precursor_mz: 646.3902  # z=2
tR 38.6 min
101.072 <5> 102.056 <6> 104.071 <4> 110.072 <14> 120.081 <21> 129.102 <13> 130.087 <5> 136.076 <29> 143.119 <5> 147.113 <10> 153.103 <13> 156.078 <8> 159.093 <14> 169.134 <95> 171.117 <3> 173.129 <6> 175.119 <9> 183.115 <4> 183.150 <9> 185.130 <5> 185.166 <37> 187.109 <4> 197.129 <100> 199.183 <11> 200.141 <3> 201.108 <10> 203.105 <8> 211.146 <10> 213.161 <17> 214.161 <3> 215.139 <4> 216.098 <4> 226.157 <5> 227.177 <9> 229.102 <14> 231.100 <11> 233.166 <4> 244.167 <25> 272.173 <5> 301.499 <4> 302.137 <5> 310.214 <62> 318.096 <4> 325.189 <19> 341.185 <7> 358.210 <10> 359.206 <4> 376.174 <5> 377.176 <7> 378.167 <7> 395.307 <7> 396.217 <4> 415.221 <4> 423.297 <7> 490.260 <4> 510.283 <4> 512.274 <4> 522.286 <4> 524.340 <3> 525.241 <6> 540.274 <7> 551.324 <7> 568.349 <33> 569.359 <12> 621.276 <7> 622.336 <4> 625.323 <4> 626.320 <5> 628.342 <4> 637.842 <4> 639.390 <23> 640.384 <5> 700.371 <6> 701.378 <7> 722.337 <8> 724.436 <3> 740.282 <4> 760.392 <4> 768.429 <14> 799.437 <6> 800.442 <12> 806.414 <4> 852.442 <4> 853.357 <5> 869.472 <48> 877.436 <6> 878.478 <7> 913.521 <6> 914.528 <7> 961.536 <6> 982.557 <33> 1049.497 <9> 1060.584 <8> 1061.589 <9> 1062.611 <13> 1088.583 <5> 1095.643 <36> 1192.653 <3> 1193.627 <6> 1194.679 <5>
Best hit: PVLLTEAPLNPK
ID confidence: almost certain, 99%
Calculated mass: 1290.7547 Da; Precursor error: +8.6 ppm; Share of listed intensity explained: 61%; Cleavages seen: 9 of 11; Precursor neutral mass: 1290.766 Da
Fragment matches:
- 102.056: Imm-E
- 129.102: y1-H2O
- 130.087: y1-NH3
- 147.113: y1
- 169.134: a2
- 183.150: internal-PL-CO
- 185.166: internal-VL-CO
- 197.129: b2
- 199.183: internal-LL-CO
- 203.105: internal-TE-CO
- 211.146: internal-PL
- 213.161: internal-VL
- 215.139: internal-LT
- 226.157: y2-H2O
- 227.177: internal-LL
- 231.100: internal-TE
- 244.167: y2
- 302.137: internal-TEA
- 310.214: b3
- 325.189: internal-PLN
- 341.185: y3-NH3
- 358.210: y3
- 395.307: a4
- 415.221: internal-LTEA
- 423.297: b4
- 524.340: b5
- 551.324: y5-NH3
- 568.349: y5
- 639.390: y6
- 724.436: b7
- 768.429: y7
- 852.442: y8-NH3
- 869.472: y8
- 982.557: y9
- 1095.643: y10

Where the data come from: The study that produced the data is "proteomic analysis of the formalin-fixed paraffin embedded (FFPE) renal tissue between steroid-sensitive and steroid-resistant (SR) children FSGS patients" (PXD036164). The sample comes from Homo sapiens. Sample conditions: material: kidney biopsy, formalin-fixed paraffin-embedded; clinical group: focal segmental glomerulosclerosis (children). Digest: trypsin. These are HCD spectra acquired on Q Exactive HF.